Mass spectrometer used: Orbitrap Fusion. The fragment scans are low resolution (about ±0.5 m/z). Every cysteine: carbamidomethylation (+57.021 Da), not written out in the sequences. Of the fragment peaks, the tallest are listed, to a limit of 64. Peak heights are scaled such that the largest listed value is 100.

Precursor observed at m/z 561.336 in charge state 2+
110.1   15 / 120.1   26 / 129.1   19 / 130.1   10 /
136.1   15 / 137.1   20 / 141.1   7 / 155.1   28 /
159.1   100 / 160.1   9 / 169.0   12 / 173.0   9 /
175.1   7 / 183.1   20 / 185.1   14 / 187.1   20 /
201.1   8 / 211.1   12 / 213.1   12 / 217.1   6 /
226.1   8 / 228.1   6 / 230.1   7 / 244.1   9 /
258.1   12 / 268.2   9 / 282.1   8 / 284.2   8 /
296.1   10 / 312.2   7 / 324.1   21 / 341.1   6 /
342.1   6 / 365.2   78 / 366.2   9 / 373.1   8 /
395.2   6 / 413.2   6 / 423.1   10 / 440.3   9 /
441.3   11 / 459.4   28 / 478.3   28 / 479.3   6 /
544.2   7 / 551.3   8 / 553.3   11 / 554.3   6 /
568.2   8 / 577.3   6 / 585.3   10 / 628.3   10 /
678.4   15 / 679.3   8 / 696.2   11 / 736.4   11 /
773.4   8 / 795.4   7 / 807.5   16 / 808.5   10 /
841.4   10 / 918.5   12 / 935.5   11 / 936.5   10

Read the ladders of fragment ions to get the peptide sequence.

Taking the precursor at m/z 561.336 with its charge of 2+, we get a neutral mass of 1120.657 Da.

Series: y; read from: C-terminus; start: water plus a proton (19.018):
y? 155.1: +136.1 = residues not identified by this step
y? 268.2: +113.1 = L/I
y? 365.2: +97.0 = P
y? 478.3: +113.1 = L/I
y? 577.3: +99.0 = V
y? 678.4: +101.1 = T
y? 807.5: +129.1 = E
y? 935.5: +128.0 = K/Q
From the final y ion to the full peptide (MH+): 186.2 = possibly W, or A + D, or E + G, or S + V

Sequence with mass gaps: <gap 186.2>(K/Q)ETVLPL<gap 136.1>. Any L could be I.

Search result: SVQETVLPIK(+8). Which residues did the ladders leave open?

The gap of 186.2 is SV, calculated 186.100.
The gap of 136.1 is K(+8), calculated 136.109.
Peptide mass: 1120.658 Da (calculated).

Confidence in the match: 0.99
Marked peaks: {"137.1": "y1-H2O+", "155.1": "y1+", "159.1": "a2+", "169.0": "b2-H2O+", "187.1": "b2+", "268.2": "y2+", "365.2": "y3+", "366.2": "y3+ isotope", "395.2": "y7-H2O++", "478.3": "y4+", "479.3": "y4+ isotope", "577.3": "y5+", "678.4": "y6+", "679.3": "y6+ isotope", "807.5": "y7+", "808.5": "y7+ isotope", "918.5": "y8-NH3+", "935.5": "y8+"}